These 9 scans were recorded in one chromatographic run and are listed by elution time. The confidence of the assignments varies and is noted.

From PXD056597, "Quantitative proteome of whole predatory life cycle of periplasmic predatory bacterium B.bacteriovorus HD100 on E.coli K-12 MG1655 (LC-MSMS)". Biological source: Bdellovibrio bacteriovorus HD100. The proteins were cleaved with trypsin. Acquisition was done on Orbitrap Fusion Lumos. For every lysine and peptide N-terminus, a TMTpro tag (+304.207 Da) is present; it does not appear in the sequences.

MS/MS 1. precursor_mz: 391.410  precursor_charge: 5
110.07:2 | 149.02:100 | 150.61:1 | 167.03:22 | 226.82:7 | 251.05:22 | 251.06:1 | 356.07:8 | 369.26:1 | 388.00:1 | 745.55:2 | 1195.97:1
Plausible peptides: no peptide assigned

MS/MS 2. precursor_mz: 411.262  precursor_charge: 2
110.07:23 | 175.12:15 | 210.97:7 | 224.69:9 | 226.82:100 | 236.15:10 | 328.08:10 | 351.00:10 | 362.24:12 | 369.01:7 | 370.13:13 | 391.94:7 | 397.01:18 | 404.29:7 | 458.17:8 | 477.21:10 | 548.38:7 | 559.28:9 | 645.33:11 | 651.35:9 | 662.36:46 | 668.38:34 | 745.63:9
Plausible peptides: no reliable match

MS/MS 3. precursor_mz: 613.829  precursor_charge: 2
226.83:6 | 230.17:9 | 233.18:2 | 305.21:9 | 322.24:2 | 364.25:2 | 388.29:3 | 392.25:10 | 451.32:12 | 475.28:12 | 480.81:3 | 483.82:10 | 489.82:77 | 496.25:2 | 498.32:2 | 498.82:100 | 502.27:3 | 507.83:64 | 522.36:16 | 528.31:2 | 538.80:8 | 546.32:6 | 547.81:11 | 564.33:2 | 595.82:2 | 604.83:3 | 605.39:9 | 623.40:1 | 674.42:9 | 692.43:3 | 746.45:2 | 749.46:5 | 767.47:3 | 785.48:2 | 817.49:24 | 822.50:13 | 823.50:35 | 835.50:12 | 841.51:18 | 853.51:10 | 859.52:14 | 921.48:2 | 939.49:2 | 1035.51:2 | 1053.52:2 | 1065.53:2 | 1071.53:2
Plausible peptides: no peptide assigned

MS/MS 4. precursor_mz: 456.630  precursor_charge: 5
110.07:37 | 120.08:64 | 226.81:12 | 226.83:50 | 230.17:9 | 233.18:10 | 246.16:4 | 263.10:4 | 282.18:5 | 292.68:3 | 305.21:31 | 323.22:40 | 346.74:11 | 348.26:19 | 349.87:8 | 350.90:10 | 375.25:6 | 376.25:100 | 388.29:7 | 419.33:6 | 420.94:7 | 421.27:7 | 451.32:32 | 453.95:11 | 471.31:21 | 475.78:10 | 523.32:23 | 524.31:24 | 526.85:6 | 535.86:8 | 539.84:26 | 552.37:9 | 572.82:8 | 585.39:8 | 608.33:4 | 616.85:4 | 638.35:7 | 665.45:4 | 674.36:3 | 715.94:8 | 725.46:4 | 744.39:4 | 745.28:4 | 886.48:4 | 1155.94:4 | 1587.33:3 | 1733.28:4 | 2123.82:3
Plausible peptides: unidentified

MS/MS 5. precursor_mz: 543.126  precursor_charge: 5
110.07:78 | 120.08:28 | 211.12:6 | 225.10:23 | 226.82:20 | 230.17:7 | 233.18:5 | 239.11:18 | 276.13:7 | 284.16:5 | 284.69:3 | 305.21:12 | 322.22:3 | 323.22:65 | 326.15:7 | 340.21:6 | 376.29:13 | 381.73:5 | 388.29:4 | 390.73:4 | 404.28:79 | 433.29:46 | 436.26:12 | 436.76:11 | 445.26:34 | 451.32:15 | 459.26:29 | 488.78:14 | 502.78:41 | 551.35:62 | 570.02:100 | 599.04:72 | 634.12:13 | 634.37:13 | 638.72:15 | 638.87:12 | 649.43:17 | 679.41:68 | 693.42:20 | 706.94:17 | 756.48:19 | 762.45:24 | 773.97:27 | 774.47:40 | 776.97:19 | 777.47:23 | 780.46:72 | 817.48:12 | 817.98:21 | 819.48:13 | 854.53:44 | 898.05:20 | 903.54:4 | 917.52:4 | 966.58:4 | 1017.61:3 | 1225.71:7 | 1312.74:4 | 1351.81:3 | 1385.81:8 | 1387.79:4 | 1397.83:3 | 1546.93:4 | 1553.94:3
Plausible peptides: unidentified

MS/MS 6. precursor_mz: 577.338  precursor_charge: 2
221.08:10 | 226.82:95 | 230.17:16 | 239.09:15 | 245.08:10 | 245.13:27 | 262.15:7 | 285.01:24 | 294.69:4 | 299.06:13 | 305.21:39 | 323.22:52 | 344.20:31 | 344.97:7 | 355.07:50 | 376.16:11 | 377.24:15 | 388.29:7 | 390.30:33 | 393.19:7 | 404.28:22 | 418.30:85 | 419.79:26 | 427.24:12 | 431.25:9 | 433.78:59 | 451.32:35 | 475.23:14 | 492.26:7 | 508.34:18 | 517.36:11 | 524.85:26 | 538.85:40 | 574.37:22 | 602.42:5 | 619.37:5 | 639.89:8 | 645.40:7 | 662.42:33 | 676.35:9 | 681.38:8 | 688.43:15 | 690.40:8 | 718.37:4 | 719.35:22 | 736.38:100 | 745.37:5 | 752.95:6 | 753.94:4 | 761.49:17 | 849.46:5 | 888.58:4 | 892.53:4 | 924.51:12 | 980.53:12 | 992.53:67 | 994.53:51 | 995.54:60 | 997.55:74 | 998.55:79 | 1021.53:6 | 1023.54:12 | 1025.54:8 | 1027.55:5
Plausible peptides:
* IPFVMSR, low
Peak labels: 262.15 y2 | 393.19 y3 | 492.26 y4 | 736.38 y6 | 418.30 b1 | 662.42 b3 | 761.49 b4 | 892.53 b5 | 245.13 y2-17 | 376.16 y3-17 | 475.23 y4-17 | 718.37 y6-18 | 719.35 y6-17 | 390.30 a1 | 344.20 int PFV | 305.21 intact tag

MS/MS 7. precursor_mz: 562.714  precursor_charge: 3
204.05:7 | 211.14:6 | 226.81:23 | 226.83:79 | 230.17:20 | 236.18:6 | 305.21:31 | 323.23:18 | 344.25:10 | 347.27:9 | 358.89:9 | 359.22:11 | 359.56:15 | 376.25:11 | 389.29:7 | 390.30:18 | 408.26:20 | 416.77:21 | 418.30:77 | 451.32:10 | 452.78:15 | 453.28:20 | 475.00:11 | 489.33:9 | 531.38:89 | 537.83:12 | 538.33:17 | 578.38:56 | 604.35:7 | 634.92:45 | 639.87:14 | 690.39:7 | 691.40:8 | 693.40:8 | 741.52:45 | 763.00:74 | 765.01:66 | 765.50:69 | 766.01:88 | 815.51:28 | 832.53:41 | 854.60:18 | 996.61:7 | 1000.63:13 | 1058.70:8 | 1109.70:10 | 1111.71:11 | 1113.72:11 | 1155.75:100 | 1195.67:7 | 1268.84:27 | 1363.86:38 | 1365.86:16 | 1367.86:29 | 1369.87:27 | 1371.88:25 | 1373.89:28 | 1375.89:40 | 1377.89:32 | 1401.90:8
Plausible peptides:
* ILPLLPQKR, high
Theoretical neutral mass: 1685.1213 Da
From protein: DEAD-box ATP-dependent RNA helicase RhpA (rhlE, Q6MR64)
Taxon: Bdellovibrio bacteriovorus
Peak labels: 832.53 y4 | 416.77 y4^2+ | 1058.70 y6 | 1155.75 y7 | 578.38 y7^2+ | 1268.84 y8 | 634.92 y8^2+ | 418.30 b1 | 531.38 b2 | 741.52 b4 | 854.60 b5 | 815.51 y4-17 | 408.26 y4-17^2+ | 390.30 a1 | 305.21 intact tag

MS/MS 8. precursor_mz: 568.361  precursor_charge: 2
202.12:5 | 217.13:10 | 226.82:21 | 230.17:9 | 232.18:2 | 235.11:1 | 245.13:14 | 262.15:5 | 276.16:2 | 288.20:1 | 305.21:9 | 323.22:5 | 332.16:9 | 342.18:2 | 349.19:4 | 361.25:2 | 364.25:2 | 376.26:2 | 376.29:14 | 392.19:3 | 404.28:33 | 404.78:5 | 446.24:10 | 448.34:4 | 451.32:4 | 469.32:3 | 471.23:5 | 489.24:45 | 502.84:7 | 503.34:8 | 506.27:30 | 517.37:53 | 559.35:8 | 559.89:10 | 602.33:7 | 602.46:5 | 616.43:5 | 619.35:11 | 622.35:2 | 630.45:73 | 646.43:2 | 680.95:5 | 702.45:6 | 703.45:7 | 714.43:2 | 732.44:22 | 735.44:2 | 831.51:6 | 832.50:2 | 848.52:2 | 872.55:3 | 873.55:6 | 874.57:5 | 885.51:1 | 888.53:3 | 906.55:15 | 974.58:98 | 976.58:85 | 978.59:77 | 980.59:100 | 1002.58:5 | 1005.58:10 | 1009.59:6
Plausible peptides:
* VLLPFSR, very low
Peak labels: 262.15 y2 | 506.27 y4 | 619.35 y5 | 732.44 y6 | 404.28 b1 | 517.37 b2 | 630.45 b3 | 874.57 b5 | 245.13 y2-17 | 392.19 y3-17 | 489.24 y4-17 | 602.33 y5-17 | 714.43 y6-18 | 376.29 a1 | 602.46 a3 | 559.35 p-18^2+ | 332.16 int PFS | 305.21 intact tag

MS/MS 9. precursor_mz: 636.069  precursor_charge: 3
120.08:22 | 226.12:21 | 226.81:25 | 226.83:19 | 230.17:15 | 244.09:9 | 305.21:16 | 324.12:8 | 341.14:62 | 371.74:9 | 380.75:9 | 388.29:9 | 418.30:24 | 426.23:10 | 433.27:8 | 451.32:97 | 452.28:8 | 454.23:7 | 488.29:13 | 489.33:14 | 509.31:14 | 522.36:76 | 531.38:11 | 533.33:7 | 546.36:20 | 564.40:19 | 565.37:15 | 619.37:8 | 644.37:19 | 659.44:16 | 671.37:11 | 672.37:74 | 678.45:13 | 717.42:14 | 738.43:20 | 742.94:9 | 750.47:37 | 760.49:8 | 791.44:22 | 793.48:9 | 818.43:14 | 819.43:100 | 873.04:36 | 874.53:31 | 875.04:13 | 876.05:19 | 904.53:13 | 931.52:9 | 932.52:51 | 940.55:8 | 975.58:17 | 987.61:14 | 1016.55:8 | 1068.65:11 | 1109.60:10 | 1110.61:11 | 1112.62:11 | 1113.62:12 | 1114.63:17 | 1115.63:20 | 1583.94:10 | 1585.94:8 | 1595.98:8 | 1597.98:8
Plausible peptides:
* QILTNIIGNAIK, high
Theoretical neutral mass: 1905.1908 Da
From protein: histidine kinase (Bd0584, Q6MQ95)
Taxon: Bdellovibrio bacteriovorus
Peak labels: 451.32 y1 | 564.40 y2 | 433.27 b1 | 546.36 b2 | 659.44 b3 | 760.49 b4 | 874.53 b5 | 987.61 b6 | 305.21 intact tag
Probably mixed in: FGYFLPQDLAK, 3+, precursor 636.37. Ions: 509.31 b2 | 522.36 y2 | 672.37 b3 | 750.47 y4 | 819.43 b4 | 932.52 b5 | 975.58 y6